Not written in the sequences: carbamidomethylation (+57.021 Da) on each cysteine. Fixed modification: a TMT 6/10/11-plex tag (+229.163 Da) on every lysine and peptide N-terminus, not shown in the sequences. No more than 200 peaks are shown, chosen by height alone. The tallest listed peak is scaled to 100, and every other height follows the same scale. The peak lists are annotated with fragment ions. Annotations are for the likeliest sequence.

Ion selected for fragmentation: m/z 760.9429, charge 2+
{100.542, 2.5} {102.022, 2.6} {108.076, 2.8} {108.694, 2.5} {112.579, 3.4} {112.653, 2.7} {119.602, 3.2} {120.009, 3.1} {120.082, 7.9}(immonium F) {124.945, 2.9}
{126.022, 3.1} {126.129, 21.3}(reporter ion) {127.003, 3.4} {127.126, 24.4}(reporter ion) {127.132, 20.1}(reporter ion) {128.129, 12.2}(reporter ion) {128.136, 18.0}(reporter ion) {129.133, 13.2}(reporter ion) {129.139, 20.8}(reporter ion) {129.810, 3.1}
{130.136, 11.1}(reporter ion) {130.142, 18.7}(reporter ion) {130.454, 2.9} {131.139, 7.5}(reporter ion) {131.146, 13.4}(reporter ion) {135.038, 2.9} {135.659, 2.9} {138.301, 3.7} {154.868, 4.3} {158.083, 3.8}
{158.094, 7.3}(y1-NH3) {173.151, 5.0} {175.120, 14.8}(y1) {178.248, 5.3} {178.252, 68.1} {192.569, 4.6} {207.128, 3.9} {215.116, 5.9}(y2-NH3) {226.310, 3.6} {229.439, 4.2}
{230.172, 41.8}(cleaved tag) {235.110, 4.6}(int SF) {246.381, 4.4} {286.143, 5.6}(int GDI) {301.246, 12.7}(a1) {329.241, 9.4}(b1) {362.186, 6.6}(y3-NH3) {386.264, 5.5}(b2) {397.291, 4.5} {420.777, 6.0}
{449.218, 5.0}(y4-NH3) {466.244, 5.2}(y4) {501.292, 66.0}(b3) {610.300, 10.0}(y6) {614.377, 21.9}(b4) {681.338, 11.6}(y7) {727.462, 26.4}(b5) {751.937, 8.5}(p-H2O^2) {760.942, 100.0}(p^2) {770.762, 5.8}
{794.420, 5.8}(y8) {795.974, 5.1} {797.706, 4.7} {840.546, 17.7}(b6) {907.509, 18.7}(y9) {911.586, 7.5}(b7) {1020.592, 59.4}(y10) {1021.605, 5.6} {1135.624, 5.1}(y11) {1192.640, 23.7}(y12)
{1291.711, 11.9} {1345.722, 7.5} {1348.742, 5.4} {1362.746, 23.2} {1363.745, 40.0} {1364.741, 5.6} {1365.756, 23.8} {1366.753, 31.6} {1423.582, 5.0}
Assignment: VGDIILAGSSFGR [99%]
PTMs: only the fixed ones | Elemental formula: C65[13C]4H114N17[15N]O20 | Theoretical neutral mass: 1519.8561 Da | Protein: Translation initiation factor IF-2 (infB, Q24UI6) | Neutral mass: 1519.871 Da | Termini: one end was not made by the enzyme

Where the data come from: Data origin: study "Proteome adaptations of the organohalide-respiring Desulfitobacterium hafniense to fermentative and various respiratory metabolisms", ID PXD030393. Sample: Desulfitobacterium hafniense DCB-2. Sample details: strain: DCB-2; material: cells; extract: OFF-Gel peptide fraction; fraction: 04. The sample was digested using trypsin. The instrument was Orbitrap Fusion Lumos, and the fragmentation method was HCD.